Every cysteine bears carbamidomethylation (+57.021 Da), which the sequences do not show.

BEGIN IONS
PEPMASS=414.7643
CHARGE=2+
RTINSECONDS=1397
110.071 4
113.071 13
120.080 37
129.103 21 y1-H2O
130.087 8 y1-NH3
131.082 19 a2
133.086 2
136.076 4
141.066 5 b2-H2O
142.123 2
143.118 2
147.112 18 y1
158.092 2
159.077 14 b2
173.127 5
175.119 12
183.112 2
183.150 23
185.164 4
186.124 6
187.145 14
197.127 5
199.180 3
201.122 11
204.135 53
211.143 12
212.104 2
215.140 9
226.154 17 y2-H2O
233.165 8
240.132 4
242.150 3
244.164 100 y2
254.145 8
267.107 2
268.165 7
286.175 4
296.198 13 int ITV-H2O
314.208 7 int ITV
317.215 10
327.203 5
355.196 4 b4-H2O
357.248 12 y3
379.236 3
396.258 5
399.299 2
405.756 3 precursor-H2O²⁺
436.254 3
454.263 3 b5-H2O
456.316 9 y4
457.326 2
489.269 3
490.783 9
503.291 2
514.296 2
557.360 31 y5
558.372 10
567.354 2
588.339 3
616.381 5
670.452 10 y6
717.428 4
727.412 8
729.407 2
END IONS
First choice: GTITVIPK
Certainty: confident, 99%
Modified residues: none; Molecular formula: C38H69N9O11; Mass error: +2.9 ppm; Intensity explained: 46%; Cleavages seen: 6 of 7; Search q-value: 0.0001; Neutral mass: 827.514 Da; Order not shown by the fragments: G1-T2

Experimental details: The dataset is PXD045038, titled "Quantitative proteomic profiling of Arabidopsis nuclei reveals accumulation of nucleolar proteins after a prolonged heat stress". The sample originates from Arabidopsis thaliana. For digestion, trypsin was used. Data were collected on Q Exactive Plus.